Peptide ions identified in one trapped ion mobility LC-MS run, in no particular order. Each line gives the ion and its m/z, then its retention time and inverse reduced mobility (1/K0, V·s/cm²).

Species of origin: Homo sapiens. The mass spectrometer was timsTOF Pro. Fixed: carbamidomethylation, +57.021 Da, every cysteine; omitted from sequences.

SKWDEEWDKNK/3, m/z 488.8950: 28.2 min, 1/K0 0.768
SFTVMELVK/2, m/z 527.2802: 68.2 min, 1/K0 0.857
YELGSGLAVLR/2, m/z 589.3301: 65.2 min, 1/K0 0.900
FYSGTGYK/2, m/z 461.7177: 25.6 min, 1/K0 0.805
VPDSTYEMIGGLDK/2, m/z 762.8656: 60.1 min, 1/K0 1.015
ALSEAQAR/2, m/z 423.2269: 10.2 min, 1/K0 0.773
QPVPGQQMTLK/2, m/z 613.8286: 36.6 min, 1/K0 0.907
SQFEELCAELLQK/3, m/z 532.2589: 72.9 min, 1/K0 0.809
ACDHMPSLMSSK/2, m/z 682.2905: 34.8 min, 1/K0 0.962
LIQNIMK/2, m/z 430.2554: 38.2 min, 1/K0 0.809
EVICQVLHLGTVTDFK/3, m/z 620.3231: 75.3 min, 1/K0 0.878
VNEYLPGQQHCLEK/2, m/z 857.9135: 34.7 min, 1/K0 1.056
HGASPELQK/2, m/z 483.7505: 2.5 min, 1/K0 0.811
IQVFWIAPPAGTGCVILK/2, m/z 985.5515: 94.0 min, 1/K0 1.207
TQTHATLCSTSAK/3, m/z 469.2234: 12.8 min, 1/K0 0.768
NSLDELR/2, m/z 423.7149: 30.4 min, 1/K0 0.801
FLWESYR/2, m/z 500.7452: 57.6 min, 1/K0 0.864
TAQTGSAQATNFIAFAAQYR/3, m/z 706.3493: 75.5 min, 1/K0 0.965
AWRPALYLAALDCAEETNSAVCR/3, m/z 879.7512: 79.6 min, 1/K0 0.992
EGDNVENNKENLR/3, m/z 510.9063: 18.3 min, 1/K0 0.818
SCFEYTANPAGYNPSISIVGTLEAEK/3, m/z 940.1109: 85.6 min, 1/K0 1.010
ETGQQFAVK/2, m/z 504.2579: 25.1 min, 1/K0 0.869
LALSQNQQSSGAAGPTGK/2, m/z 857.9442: 29.8 min, 1/K0 1.055
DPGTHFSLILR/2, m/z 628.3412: 58.5 min, 1/K0 0.955
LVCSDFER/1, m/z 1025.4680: 33.1 min, 1/K0 1.315
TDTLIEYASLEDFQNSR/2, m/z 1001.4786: 77.9 min, 1/K0 1.178
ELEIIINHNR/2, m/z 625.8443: 41.5 min, 1/K0 0.956
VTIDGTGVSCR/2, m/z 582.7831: 33.8 min, 1/K0 0.889
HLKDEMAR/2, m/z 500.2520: 1.3 min, 1/K0 0.838
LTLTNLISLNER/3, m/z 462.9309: 64.5 min, 1/K0 0.778
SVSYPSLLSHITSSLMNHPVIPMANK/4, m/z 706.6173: 94.0 min, 1/K0 0.940
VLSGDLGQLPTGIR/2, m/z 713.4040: 63.9 min, 1/K0 0.992
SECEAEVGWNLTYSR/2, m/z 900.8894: 58.1 min, 1/K0 1.077
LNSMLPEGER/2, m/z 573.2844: 38.0 min, 1/K0 0.867
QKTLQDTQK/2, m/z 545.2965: 15.5 min, 1/K0 0.852
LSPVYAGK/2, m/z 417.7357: 26.9 min, 1/K0 0.774
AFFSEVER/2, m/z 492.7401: 45.0 min, 1/K0 0.856
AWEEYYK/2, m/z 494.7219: 38.4 min, 1/K0 0.862
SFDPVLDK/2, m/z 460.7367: 43.9 min, 1/K0 0.795
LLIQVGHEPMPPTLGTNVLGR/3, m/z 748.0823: 77.0 min, 1/K0 0.932
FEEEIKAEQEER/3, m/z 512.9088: 29.7 min, 1/K0 0.829
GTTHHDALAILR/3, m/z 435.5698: 31.6 min, 1/K0 0.802
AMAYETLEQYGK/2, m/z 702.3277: 51.1 min, 1/K0 1.011
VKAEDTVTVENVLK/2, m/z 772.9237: 46.9 min, 1/K0 1.041
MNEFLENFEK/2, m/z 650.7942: 62.0 min, 1/K0 0.945
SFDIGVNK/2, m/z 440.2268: 39.1 min, 1/K0 0.786
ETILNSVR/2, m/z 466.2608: 37.2 min, 1/K0 0.837
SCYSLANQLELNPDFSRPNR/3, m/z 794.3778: 64.8 min, 1/K0 0.982
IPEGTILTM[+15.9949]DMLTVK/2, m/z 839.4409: 76.1 min, 1/K0 1.084
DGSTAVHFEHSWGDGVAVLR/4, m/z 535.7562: 61.0 min, 1/K0 0.805
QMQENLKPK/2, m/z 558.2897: 16.3 min, 1/K0 0.887
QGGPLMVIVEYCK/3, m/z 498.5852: 38.7 min, 1/K0 0.821